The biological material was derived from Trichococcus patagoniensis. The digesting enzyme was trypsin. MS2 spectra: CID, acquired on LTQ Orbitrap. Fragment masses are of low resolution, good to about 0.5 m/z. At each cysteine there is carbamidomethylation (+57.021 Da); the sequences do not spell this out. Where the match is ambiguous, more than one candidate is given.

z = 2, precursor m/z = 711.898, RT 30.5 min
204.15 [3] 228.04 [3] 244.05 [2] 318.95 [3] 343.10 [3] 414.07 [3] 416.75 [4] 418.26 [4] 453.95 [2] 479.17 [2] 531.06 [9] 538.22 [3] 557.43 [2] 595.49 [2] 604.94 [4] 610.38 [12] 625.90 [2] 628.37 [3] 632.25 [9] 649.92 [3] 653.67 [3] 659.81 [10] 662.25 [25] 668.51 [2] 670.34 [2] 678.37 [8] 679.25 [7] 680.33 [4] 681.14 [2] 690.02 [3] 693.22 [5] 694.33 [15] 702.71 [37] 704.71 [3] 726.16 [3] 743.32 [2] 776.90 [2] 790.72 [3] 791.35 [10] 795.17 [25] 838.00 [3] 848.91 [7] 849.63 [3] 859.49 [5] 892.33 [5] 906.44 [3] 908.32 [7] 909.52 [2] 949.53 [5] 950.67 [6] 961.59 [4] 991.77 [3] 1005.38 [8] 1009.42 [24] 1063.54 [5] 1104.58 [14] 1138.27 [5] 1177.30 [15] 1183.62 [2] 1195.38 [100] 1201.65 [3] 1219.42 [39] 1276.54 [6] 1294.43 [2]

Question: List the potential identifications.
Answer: VKGETLYTLVDGK [confident, 99%]

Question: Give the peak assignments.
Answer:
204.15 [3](y2) 228.04 [3](b2) 244.05 [2](n/a) 318.95 [3](y3) 343.10 [3](n/a) 414.07 [3](b4) 416.75 [4](n/a) 418.26 [4](y4) 453.95 [2](n/a) 479.17 [2](n/a) 531.06 [9](y5) 538.22 [3](n/a) 557.43 [2](n/a) 595.49 [2](n/a) 604.94 [4](n/a) 610.38 [12](b11 2+ or b6-H2O) 625.90 [2](n/a) 628.37 [3](b6) 632.25 [9](y6) 649.92 [3](n/a) 653.67 [3](n/a) 659.81 [10](n/a) 662.25 [25](y12 2+) 668.51 [2](n/a) 670.34 [2](n/a) 678.37 [8](n/a) 679.25 [7](n/a) 680.33 [4](n/a) 681.14 [2](n/a) 690.02 [3](n/a) 693.22 [5](n/a) 694.33 [15](n/a) 702.71 [37](precursor-H2O 2+) 704.71 [3](n/a) 726.16 [3](n/a) 743.32 [2](n/a) 776.90 [2](n/a) 790.72 [3](n/a) 791.35 [10](b7) 795.17 [25](y7) 838.00 [3](n/a) 848.91 [7](n/a) 849.63 [3](n/a) 859.49 [5](n/a) 892.33 [5](b8) 906.44 [3](n/a) 908.32 [7](y8) 909.52 [2](y8 isotope) 949.53 [5](n/a) 950.67 [6](n/a) 961.59 [4](n/a) 991.77 [3](n/a) 1005.38 [8](b9) 1009.42 [24](y9) 1063.54 [5](n/a) 1104.58 [14](b10) 1138.27 [5](n/a) 1177.30 [15](n/a) 1183.62 [2](n/a) 1195.38 [100](y11) 1201.65 [3](n/a) 1219.42 [39](b11) 1276.54 [6](b12) 1294.43 [2](n/a)

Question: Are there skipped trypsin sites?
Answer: Missed sites: 1, after K2.